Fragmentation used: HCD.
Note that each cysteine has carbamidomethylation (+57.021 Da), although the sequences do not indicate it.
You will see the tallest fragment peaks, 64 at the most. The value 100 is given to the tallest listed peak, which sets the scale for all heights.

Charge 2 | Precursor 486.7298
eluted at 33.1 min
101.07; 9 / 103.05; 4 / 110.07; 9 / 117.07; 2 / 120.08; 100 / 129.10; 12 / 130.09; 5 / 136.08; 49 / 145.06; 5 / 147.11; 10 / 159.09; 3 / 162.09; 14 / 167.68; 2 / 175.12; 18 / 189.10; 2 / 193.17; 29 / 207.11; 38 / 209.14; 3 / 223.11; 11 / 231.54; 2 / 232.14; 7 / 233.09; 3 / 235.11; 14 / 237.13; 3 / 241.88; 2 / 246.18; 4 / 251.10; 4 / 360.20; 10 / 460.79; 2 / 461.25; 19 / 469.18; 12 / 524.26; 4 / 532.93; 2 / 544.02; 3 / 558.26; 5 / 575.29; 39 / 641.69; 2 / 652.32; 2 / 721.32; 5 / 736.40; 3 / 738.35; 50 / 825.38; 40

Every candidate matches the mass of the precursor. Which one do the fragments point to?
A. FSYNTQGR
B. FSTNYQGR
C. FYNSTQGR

Answer: A
Per candidate, the matched b and y ions number 8 for A, 6 for B and 5 for C.

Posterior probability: 99%
Peak assignments: imm. Q at 101.07; imm. F at 120.08; imm. Y at 136.08; y1 at 175.12; a2 at 207.11; SY-CO internal at 223.11; y2 at 232.14; SY-H2O internal at 233.09; b2 at 235.11; SY internal at 251.10; y3 at 360.20; y4 at 461.25; y5-NH3 at 558.26; y5 at 575.29; y6-NH3 at 721.32; y6 at 738.35; y7 at 825.38